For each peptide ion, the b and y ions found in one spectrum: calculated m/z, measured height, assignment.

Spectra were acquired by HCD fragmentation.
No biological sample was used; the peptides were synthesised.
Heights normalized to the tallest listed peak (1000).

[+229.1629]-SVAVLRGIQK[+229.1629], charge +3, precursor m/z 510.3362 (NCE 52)
317.202:440 [b1] | 376.276:280 [y1] | 416.271:560 [b2] | 428.284:20 [b6++] | 456.795:10 [b7++] | 487.308:1000 [b3] |
557.369:20 [y8++] | 586.376:400 [b4] | 617.418:30 [y3] | 674.440:100 [y4] | 699.460:60 [b5]

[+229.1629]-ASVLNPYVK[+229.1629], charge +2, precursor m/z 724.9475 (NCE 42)
301.207:420 [b1] | 376.276:720 [y1] | 388.239:1000 [b2] | 475.344:370 [y2] | 487.308:870 [b3] | 600.392:540 [b4] |
638.407:130 [y3] | 714.435:660 [b5] | 735.460:670 [y4] | 811.488:50 [b6] | 849.503:130 [y5] | 962.587:60 [y6] |
974.551:60 [b7] | 1061.656:20 [y7] | 1073.619:20 [b8] | 1148.688:10 [y8]

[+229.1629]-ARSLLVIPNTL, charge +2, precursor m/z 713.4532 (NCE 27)
233.150:85 [y2] | 347.193:21 [y3] | 435.292:85 [b6++] | 444.245:1000 [y4] | 491.834:404 [b7++] | 540.361:106 [b8++] |
557.329:106 [y5] | 597.382:192 [b9++] | 647.906:340 [b10++] | 657.424:64 [b4] | 770.509:21 [b5] | 869.577:106 [b6] |
982.661:511 [b7] | 1193.757:21 [b9]

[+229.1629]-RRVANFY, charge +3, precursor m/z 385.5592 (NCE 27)
182.081:460 [y1] | 271.690:40 [b2++] | 321.224:20 [b3++] | 329.150:90 [y2] | 356.743:70 [b4++] | 413.764:1000 [b5++] |
487.298:370 [b6++]

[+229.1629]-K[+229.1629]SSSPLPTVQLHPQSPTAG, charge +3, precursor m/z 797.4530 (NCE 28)
147.076:40 [y2] | 248.124:20 [y3] | 294.218:20 [b1++] | 337.734:30 [b2++] | 345.177:270 [y4] | 381.250:40 [b3++] |
424.766:260 [b4++] | 432.209:190 [y5] | 473.292:20 [b5++] | 529.834:1000 [b6++] | 578.361:60 [b7++] | 628.884:320 [b8++] |
657.320:650 [y7] | 666.849:160 [y13++] | 678.419:360 [b9++] | 742.448:570 [b10++] | 794.379:90 [y8] | 798.990:690 [b11++] |
848.524:60 [b4] | 867.519:630 [b12++] | 907.463:30 [y9] | 980.075:80 [b14++] | 1023.591:80 [b15++] | 1035.522:40 [y10] |
1058.661:190 [b6] | 1122.641:30 [b17++] | 1332.691:180 [y13]

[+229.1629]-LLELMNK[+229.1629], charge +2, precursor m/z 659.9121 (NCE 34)
343.254:1000 [b1] | 376.276:417 [y1] | 456.338:500 [b2] | 490.319:417 [y2] | 585.381:833 [b3] | 621.359:583 [y3] |
698.465:500 [b4] | 734.443:667 [y4] | 829.505:333 [b5] | 863.486:583 [y5] | 943.548:250 [b6] | 976.570:917 [y6]

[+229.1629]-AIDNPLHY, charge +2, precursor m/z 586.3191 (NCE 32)
301.207:50 [b1] | 319.140:590 [y2] | 414.291:50 [b2] | 432.224:10 [y3] | 495.782:150 [b7++] | 529.318:270 [b3] |
643.361:960 [b4] | 740.414:290 [b5] | 853.498:1000 [b6]

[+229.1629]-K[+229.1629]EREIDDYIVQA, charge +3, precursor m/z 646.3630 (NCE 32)
218.114:180 [y2] | 317.182:50 [y3] | 436.790:10 [b3++] | 501.311:30 [b4++] | 557.853:10 [b5++] | 615.366:190 [b6++] |
672.880:950 [b7++] | 754.411:1000 [b8++] | 810.953:640 [b9++] | 860.488:190 [b10++] | 1507.816:10 [b8]

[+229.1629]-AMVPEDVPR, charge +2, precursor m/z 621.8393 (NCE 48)
175.119:710 [y1] | 272.172:450 [y2] | 301.207:780 [b1] | 371.240:590 [y3] | 432.248:1000 [b2] | 486.267:80 [y4] |
531.316:440 [b3] | 712.362:60 [y6] | 757.412:30 [b5] | 811.431:10 [y7] | 872.439:90 [b6] | 942.471:20 [y8] |
1068.560:10 [b8]

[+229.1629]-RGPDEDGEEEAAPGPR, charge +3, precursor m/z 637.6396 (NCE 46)
175.119:180 [y1] | 193.639:110 [b1++] | 213.627:90 [y4++] | 222.150:70 [b2++] | 270.676:60 [b3++] | 272.172:100 [y2] |
328.190:1000 [b4++] | 329.193:230 [y3] | 386.271:100 [b1] | 392.711:130 [b5++] | 426.246:800 [y4] | 443.293:20 [b2] |
450.225:540 [b6++] | 478.735:100 [b7++] | 497.283:180 [y5] | 540.346:50 [b3] | 543.257:240 [b8++] | 568.320:340 [y6] |
607.778:240 [b9++] | 655.372:170 [b4] | 672.299:190 [b10++] | 697.363:180 [y7] | 707.818:40 [b11++] | 784.415:30 [b5] |
826.405:110 [y8] | 899.442:90 [b6] | 955.448:20 [y9] | 956.464:50 [b7] | 1012.469:130 [y10] | 1085.506:50 [b8] |
1127.496:20 [y11] | 1214.549:30 [b9] | 1256.539:20 [y12] | 1343.591:20 [b10]